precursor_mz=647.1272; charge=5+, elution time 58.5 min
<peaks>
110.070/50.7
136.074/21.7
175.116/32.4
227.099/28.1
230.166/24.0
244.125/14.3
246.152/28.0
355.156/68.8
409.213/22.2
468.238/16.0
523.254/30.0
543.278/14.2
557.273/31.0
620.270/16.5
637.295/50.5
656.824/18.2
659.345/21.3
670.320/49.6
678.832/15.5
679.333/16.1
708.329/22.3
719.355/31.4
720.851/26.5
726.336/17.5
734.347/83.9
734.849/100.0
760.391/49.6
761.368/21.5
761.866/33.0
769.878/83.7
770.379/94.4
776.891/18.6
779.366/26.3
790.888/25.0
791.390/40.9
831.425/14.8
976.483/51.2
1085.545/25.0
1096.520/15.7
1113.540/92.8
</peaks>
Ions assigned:
* 110.070 = imm H
* 136.074 = imm Y
* 175.116 = y1
* 227.099 = int. PE
* 230.166 = intact tag
* 246.152 = y2
* 355.156 = int. PEQ
* 409.213 = y3
* 468.238 = int. PEQL
* 523.254 = y4
* 557.273 = b9 2+
* 620.270 = y5-NH3
* 637.295 = y5
* 659.345 = int. GK(tmt)ED
* 670.320 = b11 2+
* 708.329 = y6
* 719.355 = y11 2+
* 734.347 = b12 2+
* 734.849 = b12 2+ 13C
* 761.368 = y12-NH3 2+
* 761.866 = y12-NH3 2+ 13C
* 769.878 = y12 2+
* 770.379 = y12 2+ 13C
* 779.366 = y7
* 790.888 = b13 2+
* 791.390 = b13 2+ 13C
* 976.483 = b8
* 1085.545 = a9
* 1096.520 = b9-NH3
* 1113.540 = b9
What it could be: {"NGPYRQLFHPEQLITGK(tmt)EDAANNYAR": 0.99}
Elemental formula: C140[13C]4H220N41[15N]O43 | Calculated mass: 3230.6424 Da | Precursor error: -13.2 ppm | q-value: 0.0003 | Protein match: Tubulin alpha-4A chain (Tuba4a, P68368) | Protein positions: 80-105 | Organism: Mus musculus | Order not shown by the fragments: N1-F8, P10-E11, G16-D19

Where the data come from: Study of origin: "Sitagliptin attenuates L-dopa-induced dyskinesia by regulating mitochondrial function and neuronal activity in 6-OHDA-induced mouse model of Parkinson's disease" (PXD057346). Organism(s): Mus musculus. Conditions of this sample: run type: fraction series; material: striatum; mixed conditions: vehicle + L-dopa and sitagliptin + L-dopa; fraction: fraction 03. The digesting enzyme was trypsin. MS2 spectra: HCD, acquired on Orbitrap Exploris 240.